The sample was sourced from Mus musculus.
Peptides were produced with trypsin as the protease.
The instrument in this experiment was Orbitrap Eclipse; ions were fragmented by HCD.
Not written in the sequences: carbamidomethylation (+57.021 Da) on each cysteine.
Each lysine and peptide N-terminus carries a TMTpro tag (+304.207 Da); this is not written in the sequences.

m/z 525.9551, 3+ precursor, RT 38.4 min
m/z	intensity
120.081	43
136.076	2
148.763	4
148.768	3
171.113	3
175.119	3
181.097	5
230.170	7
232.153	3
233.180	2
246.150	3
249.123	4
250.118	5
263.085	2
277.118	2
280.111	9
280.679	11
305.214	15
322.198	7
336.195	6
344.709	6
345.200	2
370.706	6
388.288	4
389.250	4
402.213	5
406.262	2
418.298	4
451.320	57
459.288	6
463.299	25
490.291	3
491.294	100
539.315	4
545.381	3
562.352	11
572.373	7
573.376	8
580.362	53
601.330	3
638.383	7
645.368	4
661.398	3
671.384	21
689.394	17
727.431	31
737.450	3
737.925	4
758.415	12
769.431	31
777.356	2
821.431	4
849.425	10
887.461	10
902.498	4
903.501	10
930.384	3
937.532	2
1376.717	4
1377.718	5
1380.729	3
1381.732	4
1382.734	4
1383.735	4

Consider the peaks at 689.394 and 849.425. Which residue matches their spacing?
The step is 160.031; cysteine (C) with carbamidomethylation has residue mass 160.031 and matches it.

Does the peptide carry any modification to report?
No, there is none to report.

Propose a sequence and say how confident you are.
WPTCFEK (0.99)

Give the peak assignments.
120.08 [F immonium]; 249.12 [int. FE-CO]; 277.12 [int. FE]; 305.21 [tag ion]; 451.32 [y1]; 463.30 [a1]; 491.29 [b1]; 562.35 [y2-H2O]; 580.36 [y2]; 661.40 [a3]; 671.38 [b3-H2O]; 689.39 [b3]; 727.43 [y3]; 821.43 [a4]; 849.43 [b4]; 887.46 [y4]

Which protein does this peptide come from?
Aldose reductase-related protein 2 (Akr1b8, P45377), residues 80 to 86.

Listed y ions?
y1, y2, y3 and y4.

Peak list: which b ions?
b1, b3 and b4.